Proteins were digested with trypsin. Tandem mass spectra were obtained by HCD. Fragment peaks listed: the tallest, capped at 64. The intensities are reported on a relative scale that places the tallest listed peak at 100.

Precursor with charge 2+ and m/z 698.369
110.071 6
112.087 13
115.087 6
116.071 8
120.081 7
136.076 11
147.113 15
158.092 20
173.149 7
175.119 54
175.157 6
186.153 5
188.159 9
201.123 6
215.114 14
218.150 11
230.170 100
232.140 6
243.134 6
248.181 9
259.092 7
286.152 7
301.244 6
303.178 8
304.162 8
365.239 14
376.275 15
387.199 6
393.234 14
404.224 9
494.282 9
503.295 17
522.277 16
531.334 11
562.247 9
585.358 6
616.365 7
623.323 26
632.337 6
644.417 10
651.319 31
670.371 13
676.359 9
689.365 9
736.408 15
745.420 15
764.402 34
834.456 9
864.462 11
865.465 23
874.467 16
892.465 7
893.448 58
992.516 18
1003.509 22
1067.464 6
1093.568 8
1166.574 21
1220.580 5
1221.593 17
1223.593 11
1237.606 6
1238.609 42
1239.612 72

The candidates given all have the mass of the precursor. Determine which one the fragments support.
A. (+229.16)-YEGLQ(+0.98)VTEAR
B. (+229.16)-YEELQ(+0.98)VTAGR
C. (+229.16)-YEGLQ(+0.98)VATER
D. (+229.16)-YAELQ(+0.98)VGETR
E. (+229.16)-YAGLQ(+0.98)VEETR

Option B. b and y ions with a match: 5 for A, 16 for B, 6 for C, 3 for D and 3 for E.

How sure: almost certain
Annotation: 112.087 Imm-R-NH3 | 136.076 Imm-Y | 158.092 y(1)-NH3 | 175.119 y(1) | 201.123 internal-VT | 215.114 y(2)-NH3 | 230.170 cleaved tag | 232.140 y(2) | 243.134 internal-EL | 259.092 internal-EE | 286.152 y(3)-NH3 | 303.178 y(3) | 365.239 a(1) | 387.199 y(4)-NH3 | 393.234 b(1) | 404.224 y(4) | 494.282 a(2) | 503.295 y(5) | 522.277 b(2) | 623.323 a(3) | 632.337 y(6) | 651.319 b(3) | 689.365 precursor-H2O^2 | 736.408 a(4) | 745.420 y(7) | 764.402 b(4) | 874.467 y(8) | 893.448 b(5) | 992.516 b(6) | 1003.509 y(9) | 1093.568 b(7)